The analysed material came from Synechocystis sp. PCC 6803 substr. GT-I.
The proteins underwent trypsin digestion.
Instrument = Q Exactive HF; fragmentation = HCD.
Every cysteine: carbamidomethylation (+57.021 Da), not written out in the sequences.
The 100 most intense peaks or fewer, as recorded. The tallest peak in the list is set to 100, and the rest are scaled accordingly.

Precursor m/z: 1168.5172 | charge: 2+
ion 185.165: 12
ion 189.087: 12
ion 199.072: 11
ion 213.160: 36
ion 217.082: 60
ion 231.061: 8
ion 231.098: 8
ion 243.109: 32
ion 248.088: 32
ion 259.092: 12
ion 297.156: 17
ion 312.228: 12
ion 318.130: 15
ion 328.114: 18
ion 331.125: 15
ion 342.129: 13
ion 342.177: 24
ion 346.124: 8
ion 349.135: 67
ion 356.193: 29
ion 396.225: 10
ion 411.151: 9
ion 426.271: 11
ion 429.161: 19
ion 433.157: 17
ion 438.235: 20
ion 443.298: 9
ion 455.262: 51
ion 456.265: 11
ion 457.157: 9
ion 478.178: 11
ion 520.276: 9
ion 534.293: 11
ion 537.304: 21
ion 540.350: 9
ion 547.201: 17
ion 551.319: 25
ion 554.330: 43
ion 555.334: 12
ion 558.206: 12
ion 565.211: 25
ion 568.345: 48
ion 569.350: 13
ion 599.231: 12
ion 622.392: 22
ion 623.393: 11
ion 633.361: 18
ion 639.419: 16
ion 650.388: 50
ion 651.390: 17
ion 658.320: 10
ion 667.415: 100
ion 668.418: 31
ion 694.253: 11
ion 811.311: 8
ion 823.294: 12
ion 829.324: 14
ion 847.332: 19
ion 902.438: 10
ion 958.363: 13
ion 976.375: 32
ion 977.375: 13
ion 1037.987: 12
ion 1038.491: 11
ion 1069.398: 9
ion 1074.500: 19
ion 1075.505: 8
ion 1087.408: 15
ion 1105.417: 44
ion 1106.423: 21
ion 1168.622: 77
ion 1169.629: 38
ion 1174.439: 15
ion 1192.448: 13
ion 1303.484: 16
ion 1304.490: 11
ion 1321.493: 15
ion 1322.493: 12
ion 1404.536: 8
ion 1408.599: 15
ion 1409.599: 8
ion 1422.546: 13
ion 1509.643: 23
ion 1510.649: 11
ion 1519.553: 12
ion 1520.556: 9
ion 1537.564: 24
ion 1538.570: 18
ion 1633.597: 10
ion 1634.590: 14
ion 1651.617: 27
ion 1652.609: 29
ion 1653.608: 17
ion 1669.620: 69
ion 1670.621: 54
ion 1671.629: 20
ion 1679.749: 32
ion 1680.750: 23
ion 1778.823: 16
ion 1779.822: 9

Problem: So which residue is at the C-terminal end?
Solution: N (asparagine).

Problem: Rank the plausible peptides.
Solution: VLVNQLPEDSSTTEEESETDN (0.99)

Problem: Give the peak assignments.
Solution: 185.165 = a2 | 213.160 = b2 | 231.061 = y2-NH3 | 248.088 = y2 | 312.228 = b3 | 318.130 = int(SET) | 328.114 = int(EES-H2O) | 331.125 = y3-H2O | 342.129 = int(PED) | 342.177 = int(VNQ) | 346.124 = int(EES) | 349.135 = y3 | 356.193 = int(NQL) | 426.271 = b4 | 429.161 = int(PEDS) | 433.157 = int(SETD) | 455.262 = int(LVNQ) | 456.265 = int(LVNQ) isotope | 478.178 = y4 | 537.304 = b5-NH3 | 547.201 = y5-H2O | 554.330 = b5 | 555.334 = b5 isotope | 565.211 = y5 | 639.419 = a6 | 650.388 = b6-NH3 | 651.390 = b6-NH3 isotope | 667.415 = b6 | 668.418 = b6 isotope | 694.253 = y6 | 823.294 = y7 | 1651.617 = y15-H2O | 1652.609 = y15-H2O isotope | 1653.608 = y15-H2O 2nd isotope | 1669.620 = y15 | 1670.621 = y15 isotope | 1671.629 = y15 2nd isotope